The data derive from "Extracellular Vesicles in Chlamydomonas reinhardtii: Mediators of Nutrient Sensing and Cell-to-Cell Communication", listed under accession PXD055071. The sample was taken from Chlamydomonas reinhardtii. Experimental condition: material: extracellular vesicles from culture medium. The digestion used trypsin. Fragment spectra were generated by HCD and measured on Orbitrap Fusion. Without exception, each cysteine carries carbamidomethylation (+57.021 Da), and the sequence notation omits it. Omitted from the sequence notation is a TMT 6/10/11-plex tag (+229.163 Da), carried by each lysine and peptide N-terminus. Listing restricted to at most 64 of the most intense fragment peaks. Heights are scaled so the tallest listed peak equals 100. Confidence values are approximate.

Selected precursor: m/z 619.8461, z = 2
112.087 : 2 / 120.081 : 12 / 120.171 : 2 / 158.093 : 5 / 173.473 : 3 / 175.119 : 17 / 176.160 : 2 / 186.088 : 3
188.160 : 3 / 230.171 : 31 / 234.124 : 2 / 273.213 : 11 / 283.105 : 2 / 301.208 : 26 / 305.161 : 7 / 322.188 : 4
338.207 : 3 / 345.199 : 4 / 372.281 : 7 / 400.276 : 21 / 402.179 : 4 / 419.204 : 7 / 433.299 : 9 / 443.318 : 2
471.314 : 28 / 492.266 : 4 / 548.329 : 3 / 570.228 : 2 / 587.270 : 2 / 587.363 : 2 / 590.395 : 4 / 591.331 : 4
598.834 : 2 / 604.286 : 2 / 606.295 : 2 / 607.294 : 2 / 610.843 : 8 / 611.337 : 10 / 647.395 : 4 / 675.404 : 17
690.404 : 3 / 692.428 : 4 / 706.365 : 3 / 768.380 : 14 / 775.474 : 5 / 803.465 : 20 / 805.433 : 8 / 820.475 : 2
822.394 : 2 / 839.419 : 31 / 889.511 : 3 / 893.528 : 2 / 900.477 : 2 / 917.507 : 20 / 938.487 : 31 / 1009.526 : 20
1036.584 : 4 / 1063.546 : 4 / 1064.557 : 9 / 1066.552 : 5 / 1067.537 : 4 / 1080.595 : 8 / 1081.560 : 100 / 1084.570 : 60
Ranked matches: {"AVAFGQNFR": "99%"}
Calculated monoisotopic mass: 1237.6770 Da | Precursor mass error: +0.5 ppm | Intensity explained: 53% | Backbone bonds with an ion: 7 of 8 | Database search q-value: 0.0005 | Taxon: Chlamydomonas reinhardtii | Precursor neutral mass: 1237.678 Da | Order taken from the database: F4-G5
Fragment annotation: 112.087: imm(R-NH3), 120.081: imm(F), 158.093: y1-NH3, 175.119: y1, 186.088: int. GQ, 230.171: intact tag, 273.213: a1, 301.208: b1, 305.161: y2-NH3, 322.188: y2, 372.281: a2, 400.276: b2, 419.204: y3-NH3, 443.318: a3, 471.314: b3, 604.286: y5-NH3, 610.843: precursor-H2O++, 611.337: precursor-NH3++, 675.404: b5, 768.380: y6, 803.465: b6, 822.394: y7-NH3, 839.419: y7, 889.511: a7, 900.477: b7-NH3, 917.507: b7, 938.487: y8